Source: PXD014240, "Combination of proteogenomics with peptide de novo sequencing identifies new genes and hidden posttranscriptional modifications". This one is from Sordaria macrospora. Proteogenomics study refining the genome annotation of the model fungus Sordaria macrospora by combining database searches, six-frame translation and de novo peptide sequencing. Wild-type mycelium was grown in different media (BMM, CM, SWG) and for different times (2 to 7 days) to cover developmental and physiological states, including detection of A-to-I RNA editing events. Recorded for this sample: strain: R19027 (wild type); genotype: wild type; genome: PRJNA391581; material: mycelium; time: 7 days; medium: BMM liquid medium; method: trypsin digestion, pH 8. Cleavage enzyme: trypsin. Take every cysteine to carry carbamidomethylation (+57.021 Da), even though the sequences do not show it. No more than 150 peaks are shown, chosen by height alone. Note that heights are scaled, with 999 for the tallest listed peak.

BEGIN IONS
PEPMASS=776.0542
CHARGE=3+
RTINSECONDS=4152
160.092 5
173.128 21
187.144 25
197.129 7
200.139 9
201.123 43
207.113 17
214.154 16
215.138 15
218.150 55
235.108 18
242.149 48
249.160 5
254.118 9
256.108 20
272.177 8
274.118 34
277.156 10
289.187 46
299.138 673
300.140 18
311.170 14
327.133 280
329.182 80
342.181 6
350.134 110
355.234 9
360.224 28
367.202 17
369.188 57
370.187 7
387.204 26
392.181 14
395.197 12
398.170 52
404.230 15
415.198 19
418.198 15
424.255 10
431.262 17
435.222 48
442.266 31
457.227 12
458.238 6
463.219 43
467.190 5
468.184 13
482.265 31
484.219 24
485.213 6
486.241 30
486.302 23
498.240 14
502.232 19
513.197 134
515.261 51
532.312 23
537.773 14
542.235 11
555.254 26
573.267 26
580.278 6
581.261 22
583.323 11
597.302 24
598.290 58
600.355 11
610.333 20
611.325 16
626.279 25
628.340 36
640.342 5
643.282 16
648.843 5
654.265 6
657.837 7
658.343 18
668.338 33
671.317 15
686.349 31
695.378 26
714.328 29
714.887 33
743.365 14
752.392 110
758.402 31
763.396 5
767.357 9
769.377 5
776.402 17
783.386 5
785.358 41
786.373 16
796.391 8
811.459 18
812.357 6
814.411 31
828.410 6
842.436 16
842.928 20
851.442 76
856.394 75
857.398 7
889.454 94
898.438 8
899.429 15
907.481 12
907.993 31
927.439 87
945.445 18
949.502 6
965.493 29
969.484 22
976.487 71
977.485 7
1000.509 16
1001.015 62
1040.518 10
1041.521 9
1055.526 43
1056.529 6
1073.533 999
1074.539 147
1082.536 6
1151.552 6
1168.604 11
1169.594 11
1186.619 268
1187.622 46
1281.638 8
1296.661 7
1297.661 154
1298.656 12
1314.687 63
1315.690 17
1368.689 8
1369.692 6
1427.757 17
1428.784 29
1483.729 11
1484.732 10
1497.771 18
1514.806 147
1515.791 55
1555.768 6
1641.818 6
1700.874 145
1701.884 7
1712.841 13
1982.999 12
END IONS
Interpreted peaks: 218.150 -> y2+ +AK; 289.187 -> y3+ +A; 360.224 -> y4+ +A; 431.262 -> y5+ +A; 532.312 -> y6+ +T; 695.378 -> y7+ +Y; 752.392 -> y8+ +G; 889.454 -> y9+ +H; 976.487 -> y10+ +S; 1073.533 -> y11+ +P; 1186.619 -> y12+ +L; 1314.687 -> y13+ +Q; 657.837 -> y13++; 1427.757 -> y14+ +L; 1514.806 -> y15+ +S; 1700.874 -> y16+ +W; 907.481 -> y17++ +I; 1000.509 -> y19++ +AD; 327.133 -> b2+ +YY; 398.170 -> b3+ +A; 513.197 -> b4+ +D; 626.279 -> b5+ +I; 812.357 -> b6+ +W; 200.139 -> y2-H2O+; 201.123 -> y2-NH3+; 1055.526 -> y11-H2O+; 1168.604 -> y12-H2O+; 1296.661 -> y13-H2O+; 1297.661 -> y13-NH3+; 648.843 -> y13-H2O++; 1497.771 -> y15-NH3+; 842.436 -> y16-NH3++; 1982.999 -> y19-NH3+; 299.138 -> a2+; 598.290 -> a5+; 207.113 -> internal YA-CO; 214.154 -> internal LQ-CO; 235.108 -> internal YA; 242.149 -> internal LQ; 256.108 -> internal WS-H2O; 274.118 -> internal WS; 311.170 -> internal SLQ-H2O; 329.182 -> internal SLQ; 350.134 -> internal YAD; 355.234 -> internal LQL; 387.204 -> internal IWS; 415.198 -> internal DIW; 442.266 -> internal SLQL; 463.219 -> internal YADI; 502.232 -> internal DIWS; 515.261 -> internal WSLQ; 542.235 -> internal PSHGY; 643.282 -> internal PSHGYT; 300.140 -> a2+ iso1; 977.485 -> y10+ iso1; 1056.529 -> y11-H2O+ iso1; 1074.539 -> y11+ iso1; 1187.622 -> y12+ iso1; 1298.656 -> y13-NH3+ iso1; 1315.690 -> y13+ iso1; 1701.884 -> y16+ iso1
Match: YYADIWSLQLPSHGYTAAAAK 99%
PTMs: none; Formula: C109H156N26O31; Calculated mass: 2325.1430 Da; Precursor error: -0.9 ppm; Explained intensity: 73%; Cleavages seen: 18 of 20; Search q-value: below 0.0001; Protein match: Uncharacterized protein (SMACR_06385, A0A8S8ZIQ0); Position in protein: 337-357; Taxon: Sordaria macrospora; Precursor neutral mass: 2325.141 Da